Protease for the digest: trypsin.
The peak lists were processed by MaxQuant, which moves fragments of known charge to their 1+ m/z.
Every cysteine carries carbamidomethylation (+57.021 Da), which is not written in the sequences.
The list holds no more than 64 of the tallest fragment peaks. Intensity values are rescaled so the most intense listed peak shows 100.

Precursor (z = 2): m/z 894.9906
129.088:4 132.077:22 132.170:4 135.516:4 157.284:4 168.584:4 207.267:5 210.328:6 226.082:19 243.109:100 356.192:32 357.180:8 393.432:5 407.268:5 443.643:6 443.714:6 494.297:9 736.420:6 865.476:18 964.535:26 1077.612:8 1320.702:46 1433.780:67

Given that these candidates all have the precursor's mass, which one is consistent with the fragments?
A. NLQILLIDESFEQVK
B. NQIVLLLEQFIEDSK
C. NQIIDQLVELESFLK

Option: C; peptide: NQIIDQLVELESFLK.

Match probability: 0.99
Peak assignments:
407.27 → y3
494.30 → y4
736.42 → y6
865.48 → y7
964.54 → y8
1077.61 → y9
1320.70 → y11
1433.78 → y12
243.11 → b2
356.19 → b3
226.08 → b2-NH3
357.18 → internal IDQ